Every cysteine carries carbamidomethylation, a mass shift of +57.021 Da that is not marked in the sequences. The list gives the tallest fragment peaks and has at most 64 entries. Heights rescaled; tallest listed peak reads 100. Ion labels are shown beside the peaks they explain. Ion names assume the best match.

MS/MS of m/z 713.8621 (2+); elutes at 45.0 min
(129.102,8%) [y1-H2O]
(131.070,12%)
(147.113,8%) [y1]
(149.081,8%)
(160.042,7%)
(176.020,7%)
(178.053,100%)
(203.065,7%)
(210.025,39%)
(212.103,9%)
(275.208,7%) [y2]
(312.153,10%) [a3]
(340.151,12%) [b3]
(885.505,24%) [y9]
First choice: [-17.0265]-QDIDSPNAGATVKK
P(correct): 0.90
Modified residues: cyclisation to pyroglutamate on the N-terminus
Calculated monoisotopic mass: 1425.7100 Da
Matched intensity: 27%
Bonds covered: 4 of 13
Order not fixed by the main ion series: Q1-I3, D4-S5, P6-V12

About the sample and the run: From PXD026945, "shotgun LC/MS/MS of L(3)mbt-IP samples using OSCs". Sample organism: Drosophila melanogaster. Sample conditions: strain: ovarian somatic cells (OSC); material: nuclear extract; medium: Shields and Sang M3 insect medium with fly extract and FBS; extract: anti-L(3)mbt immunoprecipitate. Protease used: trypsin. For these measurements the instrument was Q Exactive Plus and fragmentation was done by HCD.